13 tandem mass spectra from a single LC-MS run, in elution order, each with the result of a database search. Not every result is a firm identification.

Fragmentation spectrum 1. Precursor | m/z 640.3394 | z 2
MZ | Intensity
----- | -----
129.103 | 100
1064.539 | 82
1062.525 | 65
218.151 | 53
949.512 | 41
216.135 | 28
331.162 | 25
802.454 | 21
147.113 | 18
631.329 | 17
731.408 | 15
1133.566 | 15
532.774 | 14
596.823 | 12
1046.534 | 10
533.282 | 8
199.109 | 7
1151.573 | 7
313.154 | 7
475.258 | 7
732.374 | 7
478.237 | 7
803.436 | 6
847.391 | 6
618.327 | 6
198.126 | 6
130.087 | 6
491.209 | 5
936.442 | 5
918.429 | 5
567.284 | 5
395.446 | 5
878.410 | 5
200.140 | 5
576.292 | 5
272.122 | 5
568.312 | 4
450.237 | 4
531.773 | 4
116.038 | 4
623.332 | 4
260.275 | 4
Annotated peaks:
| m/z | ion |
|---|---|
| 129.103 | y1-H2O |
| 1064.539 | y9 |
| 1062.525 | b9 |
| 218.151 | y2 |
| 949.512 | y8 |
| 216.135 | b2 |
| 331.162 | b3 |
| 802.454 | y7 |
| 147.113 | y1 |
| 631.329 | prec-H2O^2+ |
| 731.408 | y6 |
| 1133.566 | b10 |
| 532.774 | y9^2+ |
| 596.823 | y10^2+ |
| 1046.534 | y9-H2O |
| 199.109 | b2-NH3 |
| 313.154 | b3-H2O |
| 475.258 | y8^2+ |
| 478.237 | b4 |
| 618.327 | y5 |
| 198.126 | b2-H2O |
| 130.087 | y1-NH3 |
| 567.284 | b10^2+ |
| 200.140 | y2-H2O |
| 450.237 | a4 |
Best hit: SKDFALREDAK (prob. 0.99)
Bond coverage: 8 of 10 | Residues whose order the peaks leave open: R7-D9

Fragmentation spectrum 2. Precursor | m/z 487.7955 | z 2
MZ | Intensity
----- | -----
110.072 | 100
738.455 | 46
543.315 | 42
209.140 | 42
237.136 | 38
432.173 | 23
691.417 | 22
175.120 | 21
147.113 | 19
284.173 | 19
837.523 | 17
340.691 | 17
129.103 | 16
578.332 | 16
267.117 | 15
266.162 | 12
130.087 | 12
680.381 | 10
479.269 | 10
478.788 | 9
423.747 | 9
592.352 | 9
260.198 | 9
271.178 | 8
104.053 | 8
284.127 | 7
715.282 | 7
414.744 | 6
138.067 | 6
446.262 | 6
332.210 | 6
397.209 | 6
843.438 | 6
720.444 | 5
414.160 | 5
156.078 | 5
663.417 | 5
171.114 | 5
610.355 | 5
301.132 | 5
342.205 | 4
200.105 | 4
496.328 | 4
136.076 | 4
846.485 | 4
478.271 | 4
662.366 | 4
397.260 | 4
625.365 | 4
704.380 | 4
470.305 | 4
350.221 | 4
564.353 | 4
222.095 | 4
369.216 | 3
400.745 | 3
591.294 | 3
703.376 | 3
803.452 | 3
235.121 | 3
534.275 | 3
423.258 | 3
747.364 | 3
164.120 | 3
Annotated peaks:
| m/z | ion |
|---|---|
| 110.072 | imm H |
| 738.455 | y6 |
| 209.140 | a2 |
| 237.136 | b2 |
| 691.417 | b6 |
| 147.113 | y1 |
| 284.173 | y2 |
| 837.523 | y7 |
| 129.103 | y1-H2O |
| 578.332 | b5 |
| 266.162 | y2-H2O |
| 130.087 | y1-NH3 |
| 479.269 | b4 |
| 478.788 | prec-H2O^2+ |
| 414.744 | b7^2+ |
| 332.210 | b3-H2O |
| 720.444 | y6-H2O |
| 342.205 | int VLE |
| 496.328 | y4 |
| 397.260 | y3 |
| 625.365 | y5 |
| 350.221 | b3 |
Best hit: HVLEVLHK (prob. 0.99)
Bond coverage: 7 of 7 | Residues whose order the peaks leave open: none
Looks chimeric with: MYHPGEIK/2 at m/z 487.74, with y2 260.198, b3 432.173, y4 446.262, y5 543.315, y6 680.381, y7 843.438

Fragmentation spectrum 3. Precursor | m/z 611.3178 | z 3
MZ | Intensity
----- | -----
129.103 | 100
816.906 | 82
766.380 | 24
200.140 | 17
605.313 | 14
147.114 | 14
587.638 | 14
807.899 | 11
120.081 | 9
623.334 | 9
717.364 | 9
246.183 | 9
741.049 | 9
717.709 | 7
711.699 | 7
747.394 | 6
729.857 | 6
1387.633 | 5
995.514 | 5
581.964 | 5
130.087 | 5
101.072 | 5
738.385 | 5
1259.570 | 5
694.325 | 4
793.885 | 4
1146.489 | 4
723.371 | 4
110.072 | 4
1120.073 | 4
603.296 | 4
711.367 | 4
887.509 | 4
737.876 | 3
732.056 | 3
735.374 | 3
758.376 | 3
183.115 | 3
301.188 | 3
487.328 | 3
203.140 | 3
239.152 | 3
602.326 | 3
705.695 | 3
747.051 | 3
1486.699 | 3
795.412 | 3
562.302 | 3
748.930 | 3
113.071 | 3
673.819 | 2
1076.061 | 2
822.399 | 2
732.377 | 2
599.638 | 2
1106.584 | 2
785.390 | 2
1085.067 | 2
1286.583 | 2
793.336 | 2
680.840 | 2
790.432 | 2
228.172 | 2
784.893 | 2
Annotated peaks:
| m/z | ion |
|---|---|
| 129.103 | y1-H2O |
| 816.906 | y14^2+ |
| 766.380 | y13^2+ |
| 200.140 | b2 |
| 605.313 | prec-H2O^3+ |
| 147.114 | y1 |
| 587.638 | y15^3+ |
| 807.899 | y14-H2O^2+ |
| 623.334 | y10^2+ |
| 246.183 | y2 |
| 729.857 | b13^2+ |
| 130.087 | y1-NH3 |
| 101.072 | imm Q |
| 793.885 | b14^2+ |
| 737.876 | y12^2+ |
| 183.115 | b2-NH3 |
| 301.188 | b3 |
| 487.328 | y4 |
| 785.390 | b14-H2O^2+ 13C |
| 680.840 | y11^2+ |
| 228.172 | y2-H2O |
| 784.893 | b14-H2O^2+ |
Best hit: AKTGNDSAWREELQVK (prob. 0.99)
Bond coverage: 10 of 15 | Residues whose order the peaks leave open: S7-E12

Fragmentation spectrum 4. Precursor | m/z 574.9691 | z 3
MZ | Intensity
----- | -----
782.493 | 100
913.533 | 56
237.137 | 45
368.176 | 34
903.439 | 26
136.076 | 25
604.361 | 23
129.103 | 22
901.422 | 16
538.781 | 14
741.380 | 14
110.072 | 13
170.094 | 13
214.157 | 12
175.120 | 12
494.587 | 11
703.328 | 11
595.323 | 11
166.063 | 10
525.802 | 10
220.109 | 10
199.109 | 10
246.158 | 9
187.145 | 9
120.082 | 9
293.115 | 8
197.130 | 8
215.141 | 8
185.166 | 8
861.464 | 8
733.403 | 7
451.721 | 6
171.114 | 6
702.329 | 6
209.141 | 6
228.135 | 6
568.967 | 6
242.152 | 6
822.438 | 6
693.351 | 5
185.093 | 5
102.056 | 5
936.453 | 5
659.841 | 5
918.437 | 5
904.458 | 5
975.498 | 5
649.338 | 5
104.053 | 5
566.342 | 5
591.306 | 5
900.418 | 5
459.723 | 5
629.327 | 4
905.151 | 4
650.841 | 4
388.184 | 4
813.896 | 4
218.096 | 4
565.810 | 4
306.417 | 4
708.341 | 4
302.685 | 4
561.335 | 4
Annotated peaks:
| m/z | ion |
|---|---|
| 136.076 | imm Y |
| 604.361 | y5 |
| 538.781 | y9^2+ |
| 741.380 | y12^2+ |
| 214.157 | a2 |
| 175.120 | y1 |
| 494.587 | y12^3+ |
| 595.323 | y10^2+ |
| 120.082 | imm F |
| 861.464 | y7 |
| 733.403 | y6 |
| 568.967 | prec-H2O^3+ |
| 242.152 | b2 |
| 102.056 | imm E |
| 659.841 | y11^2+ |
| 975.498 | y8 |
| 629.327 | b5-H2O |
| 650.841 | y11-H2O^2+ |
| 302.685 | y5^2+ |
Best hit: QIYELTNQEPFKGR (prob. 0.99)
Bond coverage: 9 of 13 | Residues whose order the peaks leave open: Q1-I2, P10-G13

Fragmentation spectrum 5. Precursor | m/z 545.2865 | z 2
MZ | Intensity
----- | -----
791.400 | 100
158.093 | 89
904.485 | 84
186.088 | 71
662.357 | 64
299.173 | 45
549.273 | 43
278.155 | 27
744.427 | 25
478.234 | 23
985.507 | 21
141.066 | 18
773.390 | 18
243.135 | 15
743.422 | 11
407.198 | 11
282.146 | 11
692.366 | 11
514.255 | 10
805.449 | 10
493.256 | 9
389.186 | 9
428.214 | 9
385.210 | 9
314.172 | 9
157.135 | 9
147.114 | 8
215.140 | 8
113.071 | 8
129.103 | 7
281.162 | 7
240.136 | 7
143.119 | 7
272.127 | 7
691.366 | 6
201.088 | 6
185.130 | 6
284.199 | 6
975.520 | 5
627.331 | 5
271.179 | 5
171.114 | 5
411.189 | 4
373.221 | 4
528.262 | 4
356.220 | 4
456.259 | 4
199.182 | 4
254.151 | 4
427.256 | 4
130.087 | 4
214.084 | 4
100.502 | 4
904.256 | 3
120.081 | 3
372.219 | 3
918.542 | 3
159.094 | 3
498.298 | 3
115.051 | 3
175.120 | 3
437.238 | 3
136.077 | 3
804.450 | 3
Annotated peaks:
| m/z | ion |
|---|---|
| 791.400 | y7 |
| 158.093 | a2 |
| 904.485 | y8 |
| 186.088 | b2 |
| 662.357 | y6 |
| 299.173 | b3 |
| 549.273 | y5 |
| 278.155 | y2 |
| 478.234 | y4 |
| 773.390 | y7-H2O |
| 243.135 | int LE |
| 407.198 | y3 |
| 282.146 | b3-NH3 |
| 389.186 | y3-H2O |
| 428.214 | b4 |
| 385.210 | int ELAA |
| 314.172 | int ALE |
| 157.135 | int AL-CO |
| 147.114 | y1 |
| 215.140 | int LE-CO |
| 129.103 | y1-H2O |
| 281.162 | b3-H2O |
| 272.127 | int AAE |
| 201.088 | int AE |
| 185.130 | int AL |
| 975.520 | y9 |
| 271.179 | a3 |
| 411.189 | b4-NH3 |
| 356.220 | int LEL |
| 427.256 | int ALEL |
| 130.087 | y1-NH3 |
| 159.094 | a2 13C |
Best hit: NALELAAEMK (prob. 0.99)
Bond coverage: 9 of 9 | Residues whose order the peaks leave open: none

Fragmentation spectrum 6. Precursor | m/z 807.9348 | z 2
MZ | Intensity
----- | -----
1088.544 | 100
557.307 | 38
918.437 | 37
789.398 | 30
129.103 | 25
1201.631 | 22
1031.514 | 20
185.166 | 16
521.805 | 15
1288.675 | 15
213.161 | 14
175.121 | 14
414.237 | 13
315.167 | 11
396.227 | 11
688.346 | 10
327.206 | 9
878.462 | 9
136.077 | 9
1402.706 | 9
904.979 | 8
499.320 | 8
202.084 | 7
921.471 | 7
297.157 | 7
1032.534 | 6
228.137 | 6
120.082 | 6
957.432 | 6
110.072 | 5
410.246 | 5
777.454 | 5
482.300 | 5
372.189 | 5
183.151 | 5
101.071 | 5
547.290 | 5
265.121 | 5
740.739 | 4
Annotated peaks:
| m/z | ion |
|---|---|
| 1088.544 | y10 |
| 557.307 | y5 |
| 918.437 | y8 |
| 789.398 | y7 |
| 1201.631 | y11 |
| 1031.514 | y9 |
| 185.166 | a2 |
| 1288.675 | y12 |
| 213.161 | b2 |
| 175.121 | y1 |
| 414.237 | b4 |
| 315.167 | int LNS |
| 396.227 | b4-H2O |
| 688.346 | y6 |
| 327.206 | b3 |
| 1402.706 | y13 |
| 202.084 | int NS |
| 297.157 | int LNS-H2O |
| 228.137 | int LN |
| 372.189 | int NSLG |
Best hit: VLNSLGLETMPGVER (prob. 0.99)
Bond coverage: 10 of 14 | Residues whose order the peaks leave open: V1-L2, P11-E14

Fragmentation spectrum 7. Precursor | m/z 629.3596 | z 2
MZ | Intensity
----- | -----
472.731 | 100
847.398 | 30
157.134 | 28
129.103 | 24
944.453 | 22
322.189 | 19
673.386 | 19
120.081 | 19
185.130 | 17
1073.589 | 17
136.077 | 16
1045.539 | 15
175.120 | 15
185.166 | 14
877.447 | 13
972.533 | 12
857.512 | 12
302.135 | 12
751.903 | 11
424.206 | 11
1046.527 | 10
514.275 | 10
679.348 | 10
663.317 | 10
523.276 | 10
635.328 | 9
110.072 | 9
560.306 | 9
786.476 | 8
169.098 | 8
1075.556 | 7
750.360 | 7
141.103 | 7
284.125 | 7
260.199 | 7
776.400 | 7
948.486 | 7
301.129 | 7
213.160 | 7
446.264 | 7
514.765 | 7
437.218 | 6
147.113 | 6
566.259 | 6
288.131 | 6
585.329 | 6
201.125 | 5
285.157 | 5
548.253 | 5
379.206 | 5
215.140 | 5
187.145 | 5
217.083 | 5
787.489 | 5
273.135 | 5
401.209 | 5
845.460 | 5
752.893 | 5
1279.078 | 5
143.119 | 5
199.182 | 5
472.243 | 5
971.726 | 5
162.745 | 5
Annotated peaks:
| m/z | ion |
|---|---|
| 157.134 | a2 |
| 129.103 | y1-H2O |
| 673.386 | y6 |
| 185.130 | b2 |
| 1073.589 | y10 |
| 972.533 | y9 |
| 857.512 | y8 |
| 560.306 | y5 |
| 786.476 | y7 |
| 260.199 | y2 |
| 446.264 | y4 |
| 147.113 | y1 |
| 585.329 | b6 |
| 285.157 | int LNG |
| 401.209 | b4 |
| 472.243 | b5 |
Best hit: ALTDAILNGELK (prob. 0.99)
Bond coverage: 9 of 11 | Residues whose order the peaks leave open: A1-L2, G9-E10

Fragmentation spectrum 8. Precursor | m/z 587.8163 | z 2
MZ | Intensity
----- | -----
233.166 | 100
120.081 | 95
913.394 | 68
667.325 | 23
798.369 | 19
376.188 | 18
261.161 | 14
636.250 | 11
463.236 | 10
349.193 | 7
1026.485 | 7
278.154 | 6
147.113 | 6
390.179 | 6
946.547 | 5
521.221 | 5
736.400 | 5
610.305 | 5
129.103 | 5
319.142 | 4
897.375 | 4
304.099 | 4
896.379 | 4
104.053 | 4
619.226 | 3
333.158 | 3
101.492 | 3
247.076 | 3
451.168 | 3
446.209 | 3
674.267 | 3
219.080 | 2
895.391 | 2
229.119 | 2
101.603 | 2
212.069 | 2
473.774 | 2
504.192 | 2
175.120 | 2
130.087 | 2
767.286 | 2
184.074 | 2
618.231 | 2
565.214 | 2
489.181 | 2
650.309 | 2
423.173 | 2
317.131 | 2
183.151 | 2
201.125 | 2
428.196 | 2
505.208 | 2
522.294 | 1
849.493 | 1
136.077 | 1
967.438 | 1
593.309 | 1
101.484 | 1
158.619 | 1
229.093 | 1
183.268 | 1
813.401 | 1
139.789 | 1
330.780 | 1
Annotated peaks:
| m/z | ion |
|---|---|
| 120.081 | imm F |
| 946.547 | y8 |
| 736.400 | y6 |
| 212.069 | b2-NH3 |
| 473.774 | y8^2+ |
| 175.120 | y1 |
| 522.294 | y4 |
| 849.493 | y7 |
| 229.093 | b2 |
Best hit: NNPIVDSFIR (prob. 0.95)
Bond coverage: 5 of 9 | Residues whose order the peaks leave open: V5-D6, S7-I9
Looks chimeric with: FIDMGFNAMK/2 at m/z 587.28, with y1 147.113, b2 261.161, y2 278.154, y3 349.193, b3 376.188, y4 463.236, y5 610.305, y6 667.325, y7 798.369, y8 913.394, y9 1026.485

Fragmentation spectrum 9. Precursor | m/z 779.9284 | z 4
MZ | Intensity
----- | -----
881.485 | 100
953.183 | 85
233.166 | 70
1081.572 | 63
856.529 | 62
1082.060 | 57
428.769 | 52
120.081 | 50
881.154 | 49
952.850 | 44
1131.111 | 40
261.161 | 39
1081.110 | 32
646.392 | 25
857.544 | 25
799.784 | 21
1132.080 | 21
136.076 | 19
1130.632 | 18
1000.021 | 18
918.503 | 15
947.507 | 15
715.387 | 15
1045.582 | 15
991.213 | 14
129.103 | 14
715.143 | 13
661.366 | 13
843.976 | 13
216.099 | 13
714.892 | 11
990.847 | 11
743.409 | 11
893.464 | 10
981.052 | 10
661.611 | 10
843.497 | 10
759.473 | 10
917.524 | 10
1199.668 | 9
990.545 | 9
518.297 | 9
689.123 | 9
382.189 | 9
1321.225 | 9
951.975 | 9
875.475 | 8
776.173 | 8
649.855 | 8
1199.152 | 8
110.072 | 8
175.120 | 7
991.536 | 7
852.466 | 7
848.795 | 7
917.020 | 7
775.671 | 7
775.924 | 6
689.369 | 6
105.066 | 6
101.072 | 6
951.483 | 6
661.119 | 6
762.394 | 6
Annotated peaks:
| m/z | ion |
|---|---|
| 881.485 | y23^3+ 13C |
| 953.183 | y25^3+ 13C |
| 233.166 | a2 |
| 856.529 | y7 |
| 428.769 | y7^2+ |
| 120.081 | imm F |
| 881.154 | y23^3+ |
| 952.850 | y25^3+ |
| 261.161 | b2 |
| 1081.110 | y19^2+ |
| 646.392 | y5 |
| 799.784 | y21^3+ |
| 136.076 | imm Y |
| 1130.632 | y20^2+ |
| 1000.021 | b18^2+ |
| 1045.582 | y18^2+ |
| 715.143 | y25^4+ 13C |
| 216.099 | int SQ |
| 714.892 | y25^4+ |
| 981.052 | y17^2+ |
| 843.497 | y15^2+ |
| 759.473 | y6 |
| 917.524 | y16^2+ 13C |
| 990.545 | y26^3+ |
| 518.297 | y4 |
| 382.189 | int PFH |
| 1321.225 | y23^2+ |
| 776.173 | prec-NH3^4+ 13C2 |
| 1199.152 | y21^2+ |
| 110.072 | imm H |
| 175.120 | y1 |
| 848.795 | y22^3+ |
| 917.020 | y16^2+ |
| 775.671 | prec-NH3^4+ |
| 775.924 | prec-NH3^4+ 13C |
| 101.072 | imm Q |
Best hit: FLSQPFHVAEQFTGRPGVYVPLKETIR (prob. 0.99)
Bond coverage: 17 of 26 | Residues whose order the peaks leave open: S3-Q4, T13-V18, Y19-V20, E24-I26

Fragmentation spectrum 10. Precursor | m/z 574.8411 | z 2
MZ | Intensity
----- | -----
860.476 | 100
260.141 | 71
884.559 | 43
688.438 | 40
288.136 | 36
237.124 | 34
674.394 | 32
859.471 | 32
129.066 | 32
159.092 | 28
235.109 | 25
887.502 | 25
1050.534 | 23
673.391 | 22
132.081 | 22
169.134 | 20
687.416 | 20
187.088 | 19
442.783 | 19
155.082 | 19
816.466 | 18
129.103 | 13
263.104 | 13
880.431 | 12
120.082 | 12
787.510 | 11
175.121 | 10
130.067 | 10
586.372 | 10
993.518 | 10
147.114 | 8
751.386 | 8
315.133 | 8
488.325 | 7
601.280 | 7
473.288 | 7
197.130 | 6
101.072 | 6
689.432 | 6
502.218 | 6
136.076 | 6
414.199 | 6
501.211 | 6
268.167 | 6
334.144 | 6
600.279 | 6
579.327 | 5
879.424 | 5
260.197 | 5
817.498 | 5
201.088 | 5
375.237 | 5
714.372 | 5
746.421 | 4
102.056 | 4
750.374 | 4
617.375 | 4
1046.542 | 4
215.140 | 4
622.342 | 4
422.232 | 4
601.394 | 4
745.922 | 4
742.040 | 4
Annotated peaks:
| m/z | ion |
|---|---|
| 884.559 | y8 |
| 688.438 | y6 |
| 237.124 | a2 |
| 442.783 | y8^2+ |
| 787.510 | y7 |
| 175.121 | y1 |
| 488.325 | y4 |
| 136.076 | imm Y |
| 375.237 | y3 |
| 601.394 | y5 |
Best hit: TYPVSLILSR (prob. 0.99)
Bond coverage: 7 of 9 | Residues whose order the peaks leave open: T1-Y2, L8-S9

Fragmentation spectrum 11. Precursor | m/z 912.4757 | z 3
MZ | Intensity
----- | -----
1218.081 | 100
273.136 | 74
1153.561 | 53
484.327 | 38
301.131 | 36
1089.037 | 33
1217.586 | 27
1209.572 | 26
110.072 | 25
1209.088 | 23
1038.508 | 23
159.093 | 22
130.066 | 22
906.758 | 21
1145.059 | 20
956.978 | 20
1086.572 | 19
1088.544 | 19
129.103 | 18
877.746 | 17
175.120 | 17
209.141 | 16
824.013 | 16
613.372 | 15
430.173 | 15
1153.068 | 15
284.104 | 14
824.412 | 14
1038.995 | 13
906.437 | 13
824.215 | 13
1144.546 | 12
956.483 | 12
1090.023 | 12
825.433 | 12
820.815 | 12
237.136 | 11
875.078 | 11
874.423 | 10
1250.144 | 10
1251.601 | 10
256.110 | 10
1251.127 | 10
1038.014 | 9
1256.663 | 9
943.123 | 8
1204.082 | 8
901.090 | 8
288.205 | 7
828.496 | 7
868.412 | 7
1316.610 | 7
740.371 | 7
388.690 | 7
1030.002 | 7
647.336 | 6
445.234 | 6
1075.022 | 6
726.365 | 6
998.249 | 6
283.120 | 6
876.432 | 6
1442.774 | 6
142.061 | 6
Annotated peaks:
| m/z | ion |
|---|---|
| 110.072 | imm H |
| 159.093 | imm W |
| 1086.572 | y9 |
| 129.103 | y1-H2O |
| 209.141 | a2 |
| 825.433 | b14^2+ |
| 237.136 | b2 |
| 1250.144 | y21^2+ |
| 1256.663 | y11 |
| 740.371 | b12^2+ |
| 388.690 | b7^2+ |
| 647.336 | b11^2+ |
| 445.234 | b8^2+ |
| 876.432 | y7 |
| 1442.774 | y12 |
Best hit: HVDSTVHLFEKWGLPIWKDENGK (prob. 0.90)
Bond coverage: 7 of 22 | Residues whose order the peaks leave open: H1-V2, D3-H7, F9-K11, G13-L14, P15-I16, W17-K23

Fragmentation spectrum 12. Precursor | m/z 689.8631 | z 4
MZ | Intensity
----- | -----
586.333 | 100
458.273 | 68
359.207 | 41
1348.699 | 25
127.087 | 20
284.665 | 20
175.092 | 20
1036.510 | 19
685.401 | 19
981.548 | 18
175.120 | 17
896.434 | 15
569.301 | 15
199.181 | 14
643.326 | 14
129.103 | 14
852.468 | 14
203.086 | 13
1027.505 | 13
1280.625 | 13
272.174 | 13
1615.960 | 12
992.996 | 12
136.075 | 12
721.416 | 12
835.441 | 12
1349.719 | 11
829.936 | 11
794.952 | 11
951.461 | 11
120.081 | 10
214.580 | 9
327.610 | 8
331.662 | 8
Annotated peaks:
| m/z | ion |
|---|---|
| 586.333 | y5 |
| 458.273 | y4 |
| 359.207 | y3 |
| 1348.699 | b12 |
| 284.665 | y5-H2O^2+ |
| 175.092 | a2 |
| 1036.510 | b18^2+ |
| 685.401 | y6 |
| 175.120 | y1 |
| 896.434 | b8 |
| 569.301 | y5-NH3 |
| 203.086 | b2 |
| 1027.505 | b18-H2O^2+ |
| 1280.625 | y11 |
| 272.174 | y2 |
| 136.075 | imm Y |
Best hit: AMEIVHNTPELLKYMETAVQVSPR (prob. 0.90)
Bond coverage: 10 of 23 | Residues whose order the peaks leave open: A1-M2, E3-T8, P9-L12, Y14-A18

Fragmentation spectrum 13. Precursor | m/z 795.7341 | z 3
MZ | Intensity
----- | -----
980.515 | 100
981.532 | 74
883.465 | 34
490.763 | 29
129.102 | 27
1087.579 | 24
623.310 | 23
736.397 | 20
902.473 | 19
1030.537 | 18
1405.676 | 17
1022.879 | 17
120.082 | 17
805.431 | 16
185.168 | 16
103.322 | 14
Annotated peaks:
| m/z | ion |
|---|---|
| 980.515 | y8 |
| 883.465 | y7 |
| 490.763 | y8^2+ |
| 623.310 | y5 |
| 736.397 | y6 |
| 1405.676 | b12 |
| 120.082 | imm F |
Best hit: FKQGDVEMELDLPFLDYVAR (prob. 0.60); or another sequence or form (prob. 0.40)

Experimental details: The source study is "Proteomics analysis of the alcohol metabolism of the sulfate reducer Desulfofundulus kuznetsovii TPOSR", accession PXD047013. This one is from Desulfofundulus sp. TPOSR. Recorded for this sample: strain: TPOSR (DSM 110707); genome: GCF_011393055.1; material: cells; treatment: lactate (20 mM) as electron donor; time: mid-exponential phase. Cleaved with trypsin. Note that the data were acquired on Orbitrap Exploris 480 with HCD fragmentation.